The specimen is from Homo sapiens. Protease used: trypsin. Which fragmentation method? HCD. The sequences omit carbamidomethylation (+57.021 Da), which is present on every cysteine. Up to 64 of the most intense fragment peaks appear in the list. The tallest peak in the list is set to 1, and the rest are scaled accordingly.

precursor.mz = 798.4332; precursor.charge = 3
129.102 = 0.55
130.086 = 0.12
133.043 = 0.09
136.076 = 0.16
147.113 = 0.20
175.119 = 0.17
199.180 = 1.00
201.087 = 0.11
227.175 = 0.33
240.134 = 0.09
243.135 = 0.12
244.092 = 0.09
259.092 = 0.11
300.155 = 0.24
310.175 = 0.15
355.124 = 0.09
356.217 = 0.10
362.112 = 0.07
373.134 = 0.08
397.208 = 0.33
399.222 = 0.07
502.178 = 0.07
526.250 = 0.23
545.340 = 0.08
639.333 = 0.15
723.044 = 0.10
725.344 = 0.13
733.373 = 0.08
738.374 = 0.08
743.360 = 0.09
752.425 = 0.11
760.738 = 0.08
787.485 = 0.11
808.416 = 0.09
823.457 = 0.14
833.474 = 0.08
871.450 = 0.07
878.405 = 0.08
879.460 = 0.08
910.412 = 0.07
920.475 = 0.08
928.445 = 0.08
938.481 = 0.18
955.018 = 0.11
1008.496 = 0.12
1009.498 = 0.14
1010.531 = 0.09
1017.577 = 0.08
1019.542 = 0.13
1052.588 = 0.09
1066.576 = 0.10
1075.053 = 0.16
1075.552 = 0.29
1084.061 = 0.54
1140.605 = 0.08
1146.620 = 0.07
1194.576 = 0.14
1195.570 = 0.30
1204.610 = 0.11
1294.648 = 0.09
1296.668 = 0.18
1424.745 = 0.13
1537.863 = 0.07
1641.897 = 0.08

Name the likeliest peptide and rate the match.
LIEENEKLKTEKDALLESYK
Confidence in the match: near certain, 99%
Next best: none in contention

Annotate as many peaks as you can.
y1-H2O = 129.102, y1-NH3 = 130.086, Imm-Y = 136.076, y1 = 147.113, a2 = 199.180, b2 = 227.175, int(IE) = 243.135, int(EN) = 244.092, int(EE) = 259.092, int(DAL) = 300.155, y2 = 310.175, int(EEN-H2O) = 355.124, b3 = 356.217, int(EEN) = 373.134, y3 = 397.208, int(EENE) = 502.178, y4 = 526.250, y5 = 639.333, y18^3 = 723.044, y6 = 752.425, y19^3 = 760.738, y7 = 823.457, y14^2 = 833.474, y8-H2O = 920.475, y8 = 938.481, y16^2 = 955.018, y17-H2O^2 = 1010.531, y17^2 = 1019.542, y9 = 1066.576, y18-H2O^2 = 1075.053, y18-NH3^2 = 1075.552, y18^2 = 1084.061, y19^2 = 1140.605, y11 = 1296.668